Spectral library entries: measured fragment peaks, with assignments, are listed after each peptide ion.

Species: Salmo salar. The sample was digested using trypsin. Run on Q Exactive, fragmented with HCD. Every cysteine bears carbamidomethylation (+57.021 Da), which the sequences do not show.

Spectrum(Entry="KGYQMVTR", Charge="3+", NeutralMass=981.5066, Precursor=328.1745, mz=[100.050,101.071,104.053,112.087,115.086,116.070,120.080,129.065,129.102,130.086,136.075,144.076,147.112,157.107,158.091,159.112,168.112,169.097,173.127,174.991,175.118,176.988,186.123,193.096,195.112,201.122,203.120,212.138,215.116,221.091,225.128,232.139,241.128,247.143,255.018,258.131,258.156,259.139,262.138,276.165,292.128,296.169,297.154,300.823,331.175,332.161,349.186,357.223,358.211,366.212,375.232,387.204,415.197,417.212,432.222,442.203,460.217,477.243,503.259,506.273,515.258,532.286,591.257,608.282], int=[3.4,5.7,52.2,5.1,5.8,6.3,11.6,9.3,23.1,6.1,42.6,8.4,16.3,2.7,15.0,4.1,4.6,3.9,5.1,21.3,60.1,7.8,5.9,52.6,15.7,5.8,5.2,15.5,3.5,13.6,4.0,7.3,4.4,3.7,3.3,3.0,3.2,20.9,9.9,100.0,4.5,3.8,9.7,2.8,4.4,3.1,9.8,8.3,2.7,35.3,88.1,3.9,14.7,3.0,10.0,3.7,20.0,8.8,24.4,21.5,3.7,3.6,8.3,5.9], label=["","Imm-Q","Imm-M","Imm-R-NH3","","","","","","","Imm-Y","","","y1-H2O","y1-NH3","","b2-H2O","b2-NH3","internal VT-CO","","y1","","b2","internal GY-CO","","internal VT","","","","internal GY","","","","","","","y2-H2O","y2-NH3","","y2","internal YQ","","","","b3-H2O","b3-NH3","b3","y3-H2O","y3-NH3","","y3","","","","","","b4-NH3","b4","","y4","","","b5-NH3","b5"])
Assignment confidence: 99%

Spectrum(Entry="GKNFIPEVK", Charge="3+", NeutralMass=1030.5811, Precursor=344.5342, mz=[115.051,120.081,120.090,129.102,130.086,139.087,147.113,165.103,167.129,183.113,186.124,199.108,201.124,201.610,208.107,210.123,217.097,227.102,228.171,229.155,231.149,234.124,235.642,236.642,244.155,245.092,246.181,246.207,249.639,254.187,257.660,258.152,262.119,265.129,266.635,266.666,266.695,271.144,282.157,283.139,288.170,298.177,300.166,326.172,328.166,332.208,350.218,357.214,368.229,373.187,375.225,384.201,401.182,402.215,412.198,418.210,419.243,429.226,430.208,436.253,447.235,454.265,464.261,472.277], int=[2.5,47.1,2.1,42.0,15.8,2.4,32.9,3.4,2.7,2.4,21.9,32.4,2.1,4.3,8.0,9.8,3.4,92.1,8.6,2.1,2.6,11.6,19.9,20.9,61.0,3.1,71.6,2.9,8.6,2.9,2.1,34.0,10.8,2.4,2.0,100.0,3.3,8.7,7.0,3.0,3.6,2.2,11.5,25.6,10.1,5.1,2.1,18.8,4.6,5.4,6.3,3.0,4.6,2.5,5.7,6.8,13.0,6.3,13.7,3.7,28.1,2.5,5.4,66.4], label=["","Imm-F","","y1-H2O","y1-NH3","","y1","","","","b2","","","","","","","","y2-H2O","y2-NH3","","","","y4++","","","y2","","","","","","","","","","","","b3-H2O","b3-NH3","","","b3","internal PEV","","","","y3-H2O","","","y3","","","","","","a4","b4-H2O","b4-NH3","","b4","y4-H2O","","y4"])
Assignment confidence: 99%

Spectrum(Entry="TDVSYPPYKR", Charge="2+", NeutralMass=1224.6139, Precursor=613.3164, mz=[102.055,110.071,119.082,120.081,128.071,129.066,129.102,130.065,130.086,133.043,136.076,142.123,143.118,147.113,155.081,157.060,159.076,159.092,169.097,169.133,171.076,171.113,173.092,175.119,178.064,185.092,187.072,187.108,187.144,189.086,197.128,199.108,214.155,215.103,215.139,217.082,228.134,240.134,242.150,243.110,248.161,262.085,284.122,316.149,330.695,343.197,357.067,385.173,434.239,486.267,505.273,563.326,620.300,629.335,659.294,660.382,676.289,748.348,823.440,849.374,865.391,884.459,910.479,999.485], int=[8.2,9.6,11.2,13.5,6.8,15.3,100.0,18.1,13.7,44.0,41.3,12.5,7.7,30.3,6.3,6.3,12.3,12.9,12.2,6.7,12.6,7.3,8.0,32.6,7.3,10.5,7.8,22.1,33.1,12.7,9.4,8.5,7.2,14.8,22.2,47.6,10.7,6.8,9.3,8.2,19.4,9.1,6.7,10.5,24.8,11.6,9.4,13.5,10.1,8.1,9.7,12.2,7.9,10.4,9.6,90.7,6.7,7.9,13.2,6.3,7.2,33.3,25.2,8.2], label=["","","","","","","","","","","Imm-Y","","","","","","","","","","","","","y1","","","","","","a2","","","","","","b2","","","","","","","","b3","y5++","","","b4-H2O","","internal PPYK","y8++","y4","","","","y5","","","y6","","","","y7",""])
Assignment confidence: 99%

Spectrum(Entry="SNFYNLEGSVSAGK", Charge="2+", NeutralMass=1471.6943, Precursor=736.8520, mz=[104.053,115.051,120.081,129.102,130.086,136.076,147.113,157.061,160.079,167.045,174.087,185.055,186.087,186.124,187.144,197.129,200.139,202.082,204.134,205.101,207.113,215.085,215.138,228.134,233.095,243.133,246.181,251.102,275.171,278.115,279.097,283.144,297.119,304.129,311.139,321.155,327.165,328.169,332.124,346.177,349.150,362.203,402.270,425.181,461.272,467.193,484.215,517.298,548.301,564.205,605.325,609.228,680.363,716.354,734.367,811.398,847.452,944.474,961.493,996.480,997.477,1124.557,1125.543,1126.514], int=[7.5,5.9,30.5,12.8,6.5,25.1,14.9,12.0,13.2,3.5,5.6,11.2,4.0,5.6,9.7,3.7,3.0,100.0,19.8,10.9,3.0,15.5,11.1,4.7,13.4,8.1,5.6,7.9,10.0,6.4,3.8,14.8,3.2,10.7,4.4,4.1,3.1,10.2,5.6,3.1,29.4,26.0,9.4,5.7,6.1,8.4,3.7,10.4,5.5,5.2,29.4,6.2,6.7,6.2,27.0,4.4,15.3,3.4,17.8,6.8,7.2,12.6,7.1,4.7], label=["","","Imm-F","y1-H2O","y1-NH3","Imm-Y","y1","","","","a2","b2-NH3","","y2-H2O","","","internal NL-CO","b2","y2","","","","internal LE-CO","internal NL","","internal LE","","","y3","internal YN","","internal FY-CO","","","internal FY","a3","","","b3-NH3","","b3","y4","","internal NFY","y5","","","","y6","","y7","b5-NH3","","y8-H2O","y8","","y9","y10-NH3","y10","","","y11","",""])
Assignment confidence: 99%